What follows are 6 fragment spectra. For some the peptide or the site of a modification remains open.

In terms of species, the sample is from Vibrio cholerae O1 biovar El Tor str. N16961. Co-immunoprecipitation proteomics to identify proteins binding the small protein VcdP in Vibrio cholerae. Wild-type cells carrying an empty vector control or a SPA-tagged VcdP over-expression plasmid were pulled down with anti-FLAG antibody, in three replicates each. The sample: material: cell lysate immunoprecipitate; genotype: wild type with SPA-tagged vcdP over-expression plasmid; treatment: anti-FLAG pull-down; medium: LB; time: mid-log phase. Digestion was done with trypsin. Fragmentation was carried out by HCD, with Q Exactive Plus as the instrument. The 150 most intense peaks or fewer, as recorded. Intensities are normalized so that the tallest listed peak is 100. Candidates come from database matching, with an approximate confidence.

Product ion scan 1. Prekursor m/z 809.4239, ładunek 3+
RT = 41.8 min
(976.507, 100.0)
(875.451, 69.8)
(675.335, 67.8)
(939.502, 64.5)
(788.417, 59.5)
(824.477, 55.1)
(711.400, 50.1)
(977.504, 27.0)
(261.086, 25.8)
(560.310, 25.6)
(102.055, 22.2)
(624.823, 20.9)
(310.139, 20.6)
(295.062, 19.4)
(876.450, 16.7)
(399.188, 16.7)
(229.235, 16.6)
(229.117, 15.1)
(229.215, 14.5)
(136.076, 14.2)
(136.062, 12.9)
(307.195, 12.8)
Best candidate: LPSGGSIVIDPTEALTSIDINSAR 90%
Modified residues: none
Calculated monoisotopic mass: 2425.2700 Da
Mass error: -8.3 ppm
Cleavages seen: 8 of 23
Source protein: Ribonuclease E (rne, Q9KQG8)
Protein's organism: Vibrio cholerae
Neutral mass: 2425.250 Da
Residues the ladder does not order: L1-V8, P11-L15, I20-R24
Peak labels:
102.055: E immonium
229.117: ID internal
560.310: y5
675.335: y6
711.400: b8
788.417: y7
824.477: b9
875.451: y8
876.450: y8 M+1
939.502: b10
976.507: y9
977.504: y9 M+1

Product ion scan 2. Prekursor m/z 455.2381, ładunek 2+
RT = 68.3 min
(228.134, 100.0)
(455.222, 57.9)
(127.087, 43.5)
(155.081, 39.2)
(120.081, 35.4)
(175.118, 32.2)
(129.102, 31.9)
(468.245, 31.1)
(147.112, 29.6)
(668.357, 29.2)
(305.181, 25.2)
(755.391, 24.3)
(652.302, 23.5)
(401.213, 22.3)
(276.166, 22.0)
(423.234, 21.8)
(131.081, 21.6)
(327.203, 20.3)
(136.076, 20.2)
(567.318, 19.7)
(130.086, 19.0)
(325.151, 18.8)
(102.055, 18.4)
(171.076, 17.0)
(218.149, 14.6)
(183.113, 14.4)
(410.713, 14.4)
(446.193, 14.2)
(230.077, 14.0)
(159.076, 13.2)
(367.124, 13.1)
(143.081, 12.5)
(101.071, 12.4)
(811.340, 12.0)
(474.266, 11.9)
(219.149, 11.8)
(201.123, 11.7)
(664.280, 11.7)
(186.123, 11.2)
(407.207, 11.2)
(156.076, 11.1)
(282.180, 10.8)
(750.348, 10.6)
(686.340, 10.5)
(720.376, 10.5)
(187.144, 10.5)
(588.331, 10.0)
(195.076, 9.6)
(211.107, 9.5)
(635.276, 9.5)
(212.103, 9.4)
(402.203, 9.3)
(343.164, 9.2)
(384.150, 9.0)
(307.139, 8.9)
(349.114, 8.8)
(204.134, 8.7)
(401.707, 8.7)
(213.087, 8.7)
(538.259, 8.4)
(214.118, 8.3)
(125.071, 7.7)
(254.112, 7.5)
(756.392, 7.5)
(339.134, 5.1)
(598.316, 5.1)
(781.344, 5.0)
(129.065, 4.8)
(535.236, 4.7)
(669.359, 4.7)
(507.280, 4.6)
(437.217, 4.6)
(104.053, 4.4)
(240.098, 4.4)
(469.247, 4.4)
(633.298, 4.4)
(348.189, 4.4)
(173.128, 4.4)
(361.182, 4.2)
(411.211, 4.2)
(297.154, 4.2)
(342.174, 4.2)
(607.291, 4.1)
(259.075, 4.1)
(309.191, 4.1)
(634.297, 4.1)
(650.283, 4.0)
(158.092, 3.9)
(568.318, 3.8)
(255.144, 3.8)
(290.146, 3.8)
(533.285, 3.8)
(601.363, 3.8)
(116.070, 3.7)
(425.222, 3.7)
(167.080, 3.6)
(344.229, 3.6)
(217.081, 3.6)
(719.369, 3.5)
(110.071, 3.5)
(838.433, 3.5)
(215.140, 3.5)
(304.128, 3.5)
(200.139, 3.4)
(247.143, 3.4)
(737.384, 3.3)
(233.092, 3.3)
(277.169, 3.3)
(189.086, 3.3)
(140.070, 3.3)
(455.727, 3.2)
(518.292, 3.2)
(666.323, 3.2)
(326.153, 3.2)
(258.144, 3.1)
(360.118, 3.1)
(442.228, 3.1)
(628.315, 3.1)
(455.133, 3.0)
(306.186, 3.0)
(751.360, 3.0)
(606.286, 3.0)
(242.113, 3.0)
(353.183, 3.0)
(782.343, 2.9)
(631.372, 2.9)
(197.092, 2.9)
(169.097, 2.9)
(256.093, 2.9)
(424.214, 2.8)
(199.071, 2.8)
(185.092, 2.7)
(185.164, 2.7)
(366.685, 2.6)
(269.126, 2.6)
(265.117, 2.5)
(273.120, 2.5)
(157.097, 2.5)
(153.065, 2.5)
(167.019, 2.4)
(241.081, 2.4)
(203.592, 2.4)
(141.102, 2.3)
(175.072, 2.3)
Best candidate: [Delta:H(2)C(2)]-AGSTVYSAK 80%
Neutral mass: 908.462 Da
Peak labels:
127.087: a2
129.102: y1-18
130.086: y1-17
136.076: Y immonium
147.112: y1
155.081: b2
200.139: y2-18
201.123: y2-17
214.118: a3
218.149: y2
242.113: b3
305.181: y3
306.186: y3 M+1
325.151: b4-18
326.153: b4-18 M+1
343.164: b4
424.214: b5-18
442.228: b5
468.245: y4
469.247: y4 M+1
567.318: y5
568.318: y5 M+1
668.357: y6
669.359: y6 M+1
737.384: y7-18
755.391: y7
756.392: y7 M+1

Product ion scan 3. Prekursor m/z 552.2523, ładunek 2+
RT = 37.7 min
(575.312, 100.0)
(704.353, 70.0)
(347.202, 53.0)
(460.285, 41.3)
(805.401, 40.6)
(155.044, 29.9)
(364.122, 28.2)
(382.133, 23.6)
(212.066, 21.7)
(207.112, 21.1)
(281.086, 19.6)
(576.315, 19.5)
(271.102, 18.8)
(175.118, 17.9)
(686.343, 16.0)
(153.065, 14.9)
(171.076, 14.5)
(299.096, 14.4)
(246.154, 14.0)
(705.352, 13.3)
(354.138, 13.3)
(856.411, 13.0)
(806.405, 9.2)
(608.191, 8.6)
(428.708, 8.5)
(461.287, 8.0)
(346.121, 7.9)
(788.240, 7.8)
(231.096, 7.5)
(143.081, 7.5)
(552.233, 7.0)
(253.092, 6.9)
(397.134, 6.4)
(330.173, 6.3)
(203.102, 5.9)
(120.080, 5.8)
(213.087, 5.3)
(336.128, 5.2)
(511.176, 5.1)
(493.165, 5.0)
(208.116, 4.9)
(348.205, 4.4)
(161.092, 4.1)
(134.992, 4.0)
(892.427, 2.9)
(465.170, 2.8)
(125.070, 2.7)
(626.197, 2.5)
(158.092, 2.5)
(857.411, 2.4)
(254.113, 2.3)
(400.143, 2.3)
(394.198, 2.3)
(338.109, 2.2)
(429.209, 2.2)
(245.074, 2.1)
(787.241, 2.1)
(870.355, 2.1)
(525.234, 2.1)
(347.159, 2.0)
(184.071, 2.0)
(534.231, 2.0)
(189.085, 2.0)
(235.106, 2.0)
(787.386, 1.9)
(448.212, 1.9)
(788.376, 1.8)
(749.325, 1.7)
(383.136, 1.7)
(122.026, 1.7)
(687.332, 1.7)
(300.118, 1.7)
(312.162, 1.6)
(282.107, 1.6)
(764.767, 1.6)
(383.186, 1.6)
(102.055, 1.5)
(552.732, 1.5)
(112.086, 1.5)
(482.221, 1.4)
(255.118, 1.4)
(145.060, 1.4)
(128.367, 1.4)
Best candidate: GN[Ammonia-loss]GSTEDITAR 75%
Neutral mass: 1102.490 Da
Peak labels:
102.055: E immonium
112.086: R-17 immonium
145.060: GS internal
155.044: b2
158.092: y1-17
161.092: ST-28 internal
171.076: ST-18 internal
175.118: y1
184.071: a3
189.085: ST internal
203.102: TE-28 internal
212.066: b3
213.087: TE-18 internal
231.096: TE internal
245.074: ED internal
246.154: y2
271.102: a4
281.086: b4-18
299.096: b4
330.173: y3-17
346.121: TED internal
347.202: y3
348.205: y3 M+1
382.133: b5-18
383.136: b5-18 M+1
394.198: y7-18^2+
400.143: b5
460.285: y4
461.287: y4 M+1
511.176: b6-18
575.312: y5
576.315: y5 M+1
626.197: b7-18
686.343: y6-18
687.332: y6-17
704.353: y6
705.352: y6 M+1
787.386: y7-18
788.376: y7-17
805.401: y7
806.405: y7 M+1
892.427: y8

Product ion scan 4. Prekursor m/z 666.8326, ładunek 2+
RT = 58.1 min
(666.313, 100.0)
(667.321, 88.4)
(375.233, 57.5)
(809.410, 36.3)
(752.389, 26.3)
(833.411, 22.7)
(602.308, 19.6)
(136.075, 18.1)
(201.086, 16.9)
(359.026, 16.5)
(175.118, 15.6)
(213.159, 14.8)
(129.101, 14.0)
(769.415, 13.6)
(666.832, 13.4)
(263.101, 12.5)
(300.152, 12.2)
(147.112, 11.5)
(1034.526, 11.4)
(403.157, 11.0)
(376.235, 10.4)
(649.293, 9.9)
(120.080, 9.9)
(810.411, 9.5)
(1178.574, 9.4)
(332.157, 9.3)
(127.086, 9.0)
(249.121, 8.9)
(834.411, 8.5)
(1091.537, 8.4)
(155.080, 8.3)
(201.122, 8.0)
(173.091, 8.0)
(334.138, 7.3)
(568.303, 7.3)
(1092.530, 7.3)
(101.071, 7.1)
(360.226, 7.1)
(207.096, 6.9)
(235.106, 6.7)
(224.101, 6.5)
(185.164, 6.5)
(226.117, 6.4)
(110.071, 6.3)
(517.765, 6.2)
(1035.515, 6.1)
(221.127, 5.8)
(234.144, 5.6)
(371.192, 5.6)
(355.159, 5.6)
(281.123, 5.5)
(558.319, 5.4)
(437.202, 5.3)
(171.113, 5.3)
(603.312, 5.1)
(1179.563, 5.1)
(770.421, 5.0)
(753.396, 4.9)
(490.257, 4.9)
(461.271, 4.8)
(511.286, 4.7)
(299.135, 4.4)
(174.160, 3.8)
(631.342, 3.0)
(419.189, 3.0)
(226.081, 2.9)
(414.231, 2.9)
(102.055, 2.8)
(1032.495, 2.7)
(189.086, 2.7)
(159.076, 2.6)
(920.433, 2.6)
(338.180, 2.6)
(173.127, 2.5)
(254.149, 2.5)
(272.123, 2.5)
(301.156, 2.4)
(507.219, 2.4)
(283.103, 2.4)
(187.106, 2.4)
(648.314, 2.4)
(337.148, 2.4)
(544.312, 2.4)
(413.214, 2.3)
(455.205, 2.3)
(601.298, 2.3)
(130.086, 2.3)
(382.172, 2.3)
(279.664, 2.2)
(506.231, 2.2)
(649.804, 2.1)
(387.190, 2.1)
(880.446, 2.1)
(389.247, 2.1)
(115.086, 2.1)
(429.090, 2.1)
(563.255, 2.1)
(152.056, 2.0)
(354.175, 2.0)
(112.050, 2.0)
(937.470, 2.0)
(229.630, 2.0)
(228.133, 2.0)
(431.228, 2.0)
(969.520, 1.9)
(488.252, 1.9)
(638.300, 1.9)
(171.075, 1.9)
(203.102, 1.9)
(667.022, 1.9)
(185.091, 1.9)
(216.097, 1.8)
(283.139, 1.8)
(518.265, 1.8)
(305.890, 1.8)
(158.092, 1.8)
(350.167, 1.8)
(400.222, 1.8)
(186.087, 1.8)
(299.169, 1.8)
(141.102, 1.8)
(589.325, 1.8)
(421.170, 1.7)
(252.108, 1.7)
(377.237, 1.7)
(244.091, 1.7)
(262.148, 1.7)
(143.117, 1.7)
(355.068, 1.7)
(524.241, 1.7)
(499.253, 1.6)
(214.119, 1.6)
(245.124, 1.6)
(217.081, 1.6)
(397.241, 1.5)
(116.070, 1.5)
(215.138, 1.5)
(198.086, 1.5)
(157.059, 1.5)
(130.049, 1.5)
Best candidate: AEVAQPM[Oxidation]VTQNK picked at isotope +1 40%
Neutral mass: 1331.651 Da (M+1 peak)
Peak labels:
101.071: Q immonium
102.055: E immonium
129.101: y1-18
130.086: y1-17
147.112: y1
173.091: a2
201.086: b2
300.152: b3
301.156: b3 M+1
371.192: b4
490.257: y4
499.253: b5
589.325: y5
769.415: y7-64
770.421: y7-64 M+1
833.411: y7
834.411: y7 M+1
1032.495: y9

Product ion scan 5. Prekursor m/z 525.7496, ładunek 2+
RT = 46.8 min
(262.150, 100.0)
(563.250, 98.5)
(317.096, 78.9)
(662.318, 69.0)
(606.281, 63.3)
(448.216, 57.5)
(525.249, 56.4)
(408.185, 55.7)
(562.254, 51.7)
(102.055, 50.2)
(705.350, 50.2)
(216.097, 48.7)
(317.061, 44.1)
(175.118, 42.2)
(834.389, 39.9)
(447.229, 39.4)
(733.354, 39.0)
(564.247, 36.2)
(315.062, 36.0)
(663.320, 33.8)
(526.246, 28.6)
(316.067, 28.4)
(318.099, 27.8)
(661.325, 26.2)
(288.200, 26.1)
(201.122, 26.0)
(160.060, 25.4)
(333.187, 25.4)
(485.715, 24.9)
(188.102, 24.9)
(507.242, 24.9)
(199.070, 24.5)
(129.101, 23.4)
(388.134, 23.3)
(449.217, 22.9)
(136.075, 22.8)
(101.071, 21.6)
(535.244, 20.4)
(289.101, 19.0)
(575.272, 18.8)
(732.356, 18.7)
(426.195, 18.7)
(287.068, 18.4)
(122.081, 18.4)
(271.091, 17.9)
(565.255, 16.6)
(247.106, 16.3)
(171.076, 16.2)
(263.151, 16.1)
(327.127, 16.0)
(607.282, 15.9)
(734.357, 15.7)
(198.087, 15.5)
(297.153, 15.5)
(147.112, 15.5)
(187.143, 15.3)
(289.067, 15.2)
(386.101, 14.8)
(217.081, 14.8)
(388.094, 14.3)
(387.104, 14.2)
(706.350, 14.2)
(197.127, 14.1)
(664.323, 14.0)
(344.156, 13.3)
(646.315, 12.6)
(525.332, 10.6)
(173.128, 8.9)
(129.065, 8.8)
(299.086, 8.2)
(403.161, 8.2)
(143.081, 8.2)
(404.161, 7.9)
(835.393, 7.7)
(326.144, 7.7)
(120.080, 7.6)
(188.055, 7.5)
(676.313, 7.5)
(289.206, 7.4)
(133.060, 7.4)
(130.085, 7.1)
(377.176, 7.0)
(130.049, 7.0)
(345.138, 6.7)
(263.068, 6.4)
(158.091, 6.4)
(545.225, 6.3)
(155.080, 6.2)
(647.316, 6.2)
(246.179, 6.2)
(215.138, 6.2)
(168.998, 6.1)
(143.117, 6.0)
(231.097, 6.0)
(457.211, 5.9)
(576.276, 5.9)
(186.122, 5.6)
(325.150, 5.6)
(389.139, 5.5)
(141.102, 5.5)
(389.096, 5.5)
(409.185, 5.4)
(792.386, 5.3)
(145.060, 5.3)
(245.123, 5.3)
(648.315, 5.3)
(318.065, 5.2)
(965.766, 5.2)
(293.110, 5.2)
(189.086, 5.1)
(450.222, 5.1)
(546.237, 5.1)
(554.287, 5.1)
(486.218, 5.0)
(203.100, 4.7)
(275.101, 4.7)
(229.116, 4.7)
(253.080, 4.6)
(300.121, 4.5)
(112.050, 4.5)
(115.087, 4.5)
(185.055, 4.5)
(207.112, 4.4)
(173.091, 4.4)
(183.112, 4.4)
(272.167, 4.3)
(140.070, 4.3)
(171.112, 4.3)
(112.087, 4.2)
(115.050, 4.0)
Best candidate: NTEVASDASR picked at isotope +1 99%
Modified residues: none
Calculated monoisotopic mass: 1048.4785 Da
Cleavages seen: 8 of 9
Neutral mass: 1049.485 Da (M+1 peak)
Residues the ladder does not order: N1-T2
Peak labels:
102.055: E immonium
112.087: R-17 immonium
158.091: y1-17
175.118: y1
188.102: a2
198.087: b2-18
199.070: b2-17
216.097: b2
245.123: y2-17
262.150: y2
263.151: y2 M+1
327.127: b3-18
333.187: y3
345.138: b3
426.195: b4-18
448.216: y4
449.217: y4 M+1
450.222: y4 M+2
535.244: y5
606.281: y6
607.282: y6 M+1
705.350: y7
706.350: y7 M+1
834.389: y8
835.393: y8 M+1

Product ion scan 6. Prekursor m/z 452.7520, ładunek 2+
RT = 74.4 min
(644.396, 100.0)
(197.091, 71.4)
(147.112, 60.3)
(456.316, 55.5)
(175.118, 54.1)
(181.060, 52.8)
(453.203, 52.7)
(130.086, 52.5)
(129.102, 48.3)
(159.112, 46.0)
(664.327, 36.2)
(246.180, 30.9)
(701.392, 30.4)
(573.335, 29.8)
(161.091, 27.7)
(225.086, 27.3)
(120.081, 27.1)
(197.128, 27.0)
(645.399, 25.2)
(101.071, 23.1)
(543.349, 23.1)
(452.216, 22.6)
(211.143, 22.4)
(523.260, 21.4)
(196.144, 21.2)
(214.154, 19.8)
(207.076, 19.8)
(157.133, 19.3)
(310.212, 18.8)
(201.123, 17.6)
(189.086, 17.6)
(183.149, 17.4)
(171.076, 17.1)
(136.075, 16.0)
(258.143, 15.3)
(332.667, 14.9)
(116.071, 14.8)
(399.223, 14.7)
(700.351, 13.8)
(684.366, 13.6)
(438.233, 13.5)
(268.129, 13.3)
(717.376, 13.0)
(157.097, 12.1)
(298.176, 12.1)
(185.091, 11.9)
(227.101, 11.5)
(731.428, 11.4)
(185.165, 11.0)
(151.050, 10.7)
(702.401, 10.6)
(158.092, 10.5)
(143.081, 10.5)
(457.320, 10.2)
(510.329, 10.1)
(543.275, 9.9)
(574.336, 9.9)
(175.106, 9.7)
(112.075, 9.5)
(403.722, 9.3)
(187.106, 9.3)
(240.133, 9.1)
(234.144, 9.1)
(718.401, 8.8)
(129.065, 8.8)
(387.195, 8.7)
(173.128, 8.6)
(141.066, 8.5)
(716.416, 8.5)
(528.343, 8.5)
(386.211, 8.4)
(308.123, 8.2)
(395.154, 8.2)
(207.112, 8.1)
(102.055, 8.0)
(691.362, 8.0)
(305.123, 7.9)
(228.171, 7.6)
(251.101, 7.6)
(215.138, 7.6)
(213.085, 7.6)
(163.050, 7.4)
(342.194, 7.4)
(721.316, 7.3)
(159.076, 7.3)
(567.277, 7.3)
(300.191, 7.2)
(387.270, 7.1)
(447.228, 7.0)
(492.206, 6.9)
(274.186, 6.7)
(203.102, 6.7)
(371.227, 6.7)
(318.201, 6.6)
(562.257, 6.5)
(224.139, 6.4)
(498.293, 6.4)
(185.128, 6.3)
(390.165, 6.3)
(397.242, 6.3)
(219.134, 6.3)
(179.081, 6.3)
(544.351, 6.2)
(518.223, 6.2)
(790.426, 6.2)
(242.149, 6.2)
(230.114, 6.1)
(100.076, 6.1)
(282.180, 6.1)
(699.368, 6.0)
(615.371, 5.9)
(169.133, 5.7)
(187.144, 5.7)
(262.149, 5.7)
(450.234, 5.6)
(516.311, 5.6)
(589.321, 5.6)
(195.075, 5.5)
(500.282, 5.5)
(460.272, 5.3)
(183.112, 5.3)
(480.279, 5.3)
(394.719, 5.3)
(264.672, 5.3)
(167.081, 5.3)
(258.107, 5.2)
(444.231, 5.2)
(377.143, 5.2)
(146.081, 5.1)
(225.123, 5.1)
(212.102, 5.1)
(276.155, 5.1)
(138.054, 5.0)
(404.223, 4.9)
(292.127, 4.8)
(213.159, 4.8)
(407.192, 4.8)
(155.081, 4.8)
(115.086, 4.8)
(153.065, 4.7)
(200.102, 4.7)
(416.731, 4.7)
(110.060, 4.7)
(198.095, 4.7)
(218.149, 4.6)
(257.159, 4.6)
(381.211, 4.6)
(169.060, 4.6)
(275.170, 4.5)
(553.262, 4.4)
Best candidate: TTQGELVR picked at isotope +1 80%
Neutral mass: 903.489 Da (M+1 peak)
Peak labels:
101.071: Q immonium
102.055: E immonium
158.092: y1-17
175.106: a2
175.118: y1
185.091: b2-18
203.102: b2
257.159: y2-17
274.186: y2
342.194: y6-18^2+
387.270: y3
516.311: y4
573.335: y5
574.336: y5 M+1
684.366: y6-17
701.392: y6
702.401: y6 M+1